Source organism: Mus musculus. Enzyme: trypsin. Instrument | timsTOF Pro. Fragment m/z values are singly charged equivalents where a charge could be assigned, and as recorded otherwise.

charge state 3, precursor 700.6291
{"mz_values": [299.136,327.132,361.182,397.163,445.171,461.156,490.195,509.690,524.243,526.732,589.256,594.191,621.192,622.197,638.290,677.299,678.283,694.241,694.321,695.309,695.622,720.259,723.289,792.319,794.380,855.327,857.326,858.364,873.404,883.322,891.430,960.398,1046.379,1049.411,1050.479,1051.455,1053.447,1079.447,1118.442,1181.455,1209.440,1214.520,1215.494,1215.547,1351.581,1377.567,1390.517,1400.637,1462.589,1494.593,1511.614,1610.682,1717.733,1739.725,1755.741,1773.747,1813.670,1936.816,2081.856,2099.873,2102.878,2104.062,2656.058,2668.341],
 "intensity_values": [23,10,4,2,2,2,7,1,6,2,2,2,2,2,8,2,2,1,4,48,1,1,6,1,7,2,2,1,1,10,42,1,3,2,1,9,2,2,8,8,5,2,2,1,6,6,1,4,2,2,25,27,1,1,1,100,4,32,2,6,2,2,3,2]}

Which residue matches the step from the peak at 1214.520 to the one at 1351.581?
For a gap of 137.061, the match is histidine (H), with residue mass 137.059.

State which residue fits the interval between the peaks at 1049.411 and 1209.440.
The gap is 160.029, which matches cysteine (C) with carbamidomethylation, residue mass 160.031.

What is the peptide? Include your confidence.
YYYVC[+57.0215]HYC[+57.0215]PVGNYQ[+0.9840]GR
Confidence in the match: high, 98%

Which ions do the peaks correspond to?
299.136 -> a2; 327.132 -> b2; 361.182 -> y3; 397.163 -> internal VC[+57.0215]H; 461.156 -> internal C[+57.0215]HY; 490.195 -> b3; 524.243 -> y4; 589.256 -> b4; 621.192 -> internal C[+57.0215]HYC[+57.0215]; 638.290 -> y5; 678.283 -> y6-NH3; 695.309 -> y6; 794.380 -> y7; 891.430 -> y8; 960.398 -> y15-NH3++; 1049.411 -> b7; 1051.455 -> y9; 1181.455 -> a8; 1209.440 -> b8; 1214.520 -> y10; 1351.581 -> y11; 1462.589 -> b11; 1494.593 -> y12-NH3; 1511.614 -> y12; 1610.682 -> y13; 1773.747 -> y14; 1936.816 -> y15; 2099.873 -> precursor

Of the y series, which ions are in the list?
y3, y4, y5, y6, y7, y8, y9, y10, y11, y12, y13, y14 and y15.

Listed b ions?
b2, b3, b4, b7, b8 and b11.

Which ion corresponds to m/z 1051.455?
The signal at m/z 1051.455 corresponds to y9, namely the last 9 residues (CPVGNYQGR), charge 1+.